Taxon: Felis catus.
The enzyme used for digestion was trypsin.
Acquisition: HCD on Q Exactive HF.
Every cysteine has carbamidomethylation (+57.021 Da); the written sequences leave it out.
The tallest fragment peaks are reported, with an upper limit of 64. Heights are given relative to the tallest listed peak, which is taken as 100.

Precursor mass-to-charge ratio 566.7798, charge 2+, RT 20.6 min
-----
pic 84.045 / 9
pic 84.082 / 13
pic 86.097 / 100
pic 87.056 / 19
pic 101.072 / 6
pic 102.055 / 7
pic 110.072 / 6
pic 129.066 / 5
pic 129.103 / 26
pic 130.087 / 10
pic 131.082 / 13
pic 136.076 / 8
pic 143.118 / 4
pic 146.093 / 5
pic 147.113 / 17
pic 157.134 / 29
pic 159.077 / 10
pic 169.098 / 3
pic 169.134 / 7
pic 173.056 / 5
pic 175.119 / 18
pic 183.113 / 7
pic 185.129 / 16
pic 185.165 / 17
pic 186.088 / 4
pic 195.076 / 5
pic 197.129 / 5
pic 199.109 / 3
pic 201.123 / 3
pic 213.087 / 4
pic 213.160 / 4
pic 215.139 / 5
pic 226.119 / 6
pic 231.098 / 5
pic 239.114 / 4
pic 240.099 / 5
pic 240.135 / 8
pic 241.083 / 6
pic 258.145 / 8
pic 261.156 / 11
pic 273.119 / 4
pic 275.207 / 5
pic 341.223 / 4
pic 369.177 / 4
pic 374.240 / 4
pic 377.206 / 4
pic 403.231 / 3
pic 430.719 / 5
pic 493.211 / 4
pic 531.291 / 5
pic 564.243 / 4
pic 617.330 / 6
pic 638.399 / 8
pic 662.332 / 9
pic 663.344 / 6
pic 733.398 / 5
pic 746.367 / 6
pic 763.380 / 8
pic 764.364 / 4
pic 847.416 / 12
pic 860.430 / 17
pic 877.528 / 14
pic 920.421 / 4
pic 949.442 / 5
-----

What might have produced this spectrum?
SANPTMQLDR (secure)

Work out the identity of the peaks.
y_1 at 175.119; y_3 at 403.231; y_4 at 531.291; y_5 at 662.332; y_6 at 763.380; y_7 at 860.430; y_7 2+ at 430.719; b_2 at 159.077; b_3 at 273.119; a_2 at 131.082; Imm-Q-NH3 at 84.045; Imm-L/I at 86.097; Imm-N at 87.056; Imm-Q at 101.072

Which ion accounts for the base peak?
The identity of the m/z 86.097 peak is Imm-L/I: the immonium ion of leucine or isoleucine.

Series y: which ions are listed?
y1, y3, y4, y5, y6 and y7.